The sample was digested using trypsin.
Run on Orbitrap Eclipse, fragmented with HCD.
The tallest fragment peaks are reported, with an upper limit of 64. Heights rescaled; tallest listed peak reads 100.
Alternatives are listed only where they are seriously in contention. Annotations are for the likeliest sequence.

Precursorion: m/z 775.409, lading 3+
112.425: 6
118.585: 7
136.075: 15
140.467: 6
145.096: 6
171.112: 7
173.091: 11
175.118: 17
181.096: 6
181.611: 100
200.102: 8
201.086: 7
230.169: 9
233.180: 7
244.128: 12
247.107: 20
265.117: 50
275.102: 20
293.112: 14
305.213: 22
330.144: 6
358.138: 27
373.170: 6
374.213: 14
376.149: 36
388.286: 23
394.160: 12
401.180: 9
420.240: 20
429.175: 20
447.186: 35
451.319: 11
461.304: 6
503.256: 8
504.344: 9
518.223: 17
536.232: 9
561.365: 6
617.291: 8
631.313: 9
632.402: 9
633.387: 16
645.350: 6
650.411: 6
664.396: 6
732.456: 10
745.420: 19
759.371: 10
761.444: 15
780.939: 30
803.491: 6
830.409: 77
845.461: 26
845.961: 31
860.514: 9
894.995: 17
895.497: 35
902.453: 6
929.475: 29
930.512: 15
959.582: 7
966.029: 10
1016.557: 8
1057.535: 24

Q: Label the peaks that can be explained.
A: y1 at 175.118 | y3 at 374.213 | y4 at 503.256 | y5 at 631.313 | y6 at 759.371 | y7 at 830.409 | y8 at 929.475 | y9 at 1057.535 | y10 2+ at 745.420 | y11 2+ at 780.939 | y12 2+ at 845.461 | y13 2+ at 894.995 | y14 2+ at 930.512 | y15 2+ at 966.029 | y16 2+ at 1016.557 | b2 at 293.112 | b3 at 394.160 | b5 at 536.232 | b2-H2O at 275.102 | b3-H2O at 376.149 | b4-H2O at 447.186 | b5-H2O at 518.223 | b6-H2O at 617.291 | a2 at 265.117 | TA-CO internal at 145.096 | AV internal at 171.112 | TA internal at 173.091 | AQ internal at 200.102 | EA internal at 201.086 | TAA internal at 244.128 | AK(+304.21) internal at 504.344 | K(+304.21)Q internal at 561.365 | AK(+304.21)Q internal at 632.402 | EAK(+304.21) internal at 633.387 | VEAK(+304.21) internal at 732.456 | EAK(+304.21)Q internal at 761.444 | imm(Y) at 136.075 | whole tag at 305.213 | y12 2+ M+1 at 845.961 | y13 2+ M+1 at 895.497

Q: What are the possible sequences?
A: EYTAAVEAK(+304.21)QVAQQEAQR (prob. 0.99)

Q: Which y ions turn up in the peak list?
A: y1, y3, y4, y5, y6, y7, y8, y9, y10, y11, y12, y13, y14, y15 and y16.

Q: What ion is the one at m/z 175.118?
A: The ion y1 accounts for m/z 175.118: the last residue (R), charge 1+.

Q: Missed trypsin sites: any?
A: No cut occurred after K9, so the count is 1.

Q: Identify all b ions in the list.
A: b2, b3 and b5.